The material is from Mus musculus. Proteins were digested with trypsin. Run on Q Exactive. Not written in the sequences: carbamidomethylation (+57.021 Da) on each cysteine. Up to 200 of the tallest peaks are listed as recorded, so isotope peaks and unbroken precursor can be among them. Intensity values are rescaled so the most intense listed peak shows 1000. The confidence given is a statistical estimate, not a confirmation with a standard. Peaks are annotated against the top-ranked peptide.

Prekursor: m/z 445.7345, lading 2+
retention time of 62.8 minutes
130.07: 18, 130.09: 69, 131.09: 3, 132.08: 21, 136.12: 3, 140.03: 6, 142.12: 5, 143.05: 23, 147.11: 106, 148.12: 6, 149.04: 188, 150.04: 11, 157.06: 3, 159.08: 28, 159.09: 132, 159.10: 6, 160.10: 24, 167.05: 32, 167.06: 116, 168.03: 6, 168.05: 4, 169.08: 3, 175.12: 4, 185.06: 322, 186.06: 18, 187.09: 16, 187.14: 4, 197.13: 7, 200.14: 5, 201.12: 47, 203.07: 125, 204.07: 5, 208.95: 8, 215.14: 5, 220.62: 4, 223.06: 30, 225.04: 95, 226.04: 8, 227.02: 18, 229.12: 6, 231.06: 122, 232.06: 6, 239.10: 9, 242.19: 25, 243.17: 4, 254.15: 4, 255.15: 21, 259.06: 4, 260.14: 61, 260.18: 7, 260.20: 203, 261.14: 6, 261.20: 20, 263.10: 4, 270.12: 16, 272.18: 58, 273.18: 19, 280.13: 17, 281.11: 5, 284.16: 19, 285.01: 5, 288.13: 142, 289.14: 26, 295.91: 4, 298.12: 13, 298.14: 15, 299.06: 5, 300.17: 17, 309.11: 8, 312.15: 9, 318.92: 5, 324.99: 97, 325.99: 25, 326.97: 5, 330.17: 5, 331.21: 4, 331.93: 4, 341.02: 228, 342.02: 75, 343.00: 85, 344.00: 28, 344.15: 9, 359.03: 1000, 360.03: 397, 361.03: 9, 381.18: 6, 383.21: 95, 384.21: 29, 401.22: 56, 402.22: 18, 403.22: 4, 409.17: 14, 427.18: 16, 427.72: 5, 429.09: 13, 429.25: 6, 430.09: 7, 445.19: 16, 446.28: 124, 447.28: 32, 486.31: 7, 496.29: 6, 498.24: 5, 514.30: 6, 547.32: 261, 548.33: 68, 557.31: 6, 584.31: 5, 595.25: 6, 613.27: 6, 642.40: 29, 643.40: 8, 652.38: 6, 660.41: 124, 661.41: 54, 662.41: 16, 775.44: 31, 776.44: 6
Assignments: y4 547.32 | y2 260.20 | immonium W 159.09 | a2 203.07 | y5 660.41 | b2 231.06 | y1 147.11 | internal LTW-H2O 383.21 | y1-NH3 130.09 | y4 M+1 548.33 | internal LTW 401.22 | y5 M+1 661.41 | y6 775.44 | internal LTW-H2O M+1 384.21 | y5-H2O 642.40 | y2-H2O 242.19 | immonium W M+1 160.10 | y2 M+1 261.20 | internal LTW M+1 402.22 | b4-H2O 427.18 | y5 M+2 662.41 | b3 344.15 | internal DLT-H2O 312.15 | y5-H2O M+1 643.40 | b5-H2O 613.27 | internal LTWL 514.30 | b2 M+1 232.06 | y6 M+1 776.44 | y3-NH3 429.25 | y1 M+1 148.12 | internal DLT 330.17 | a2 M+1 204.07 | internal LTW M+2 403.22 | y2-NH3 243.17 | y1-NH3 M+1 131.09
Putative IDs:
  DDLTWLK, 99%
Molecular formula: C41H63N9O13
Theoretical neutral mass: 889.4545 Da
Precursor error: -0.1 ppm
Explained intensity: 31%
From protein: Nebulin (Neb, A0A571BF58)
Residues: 5570-5576
Order not shown by the fragments: T4-W5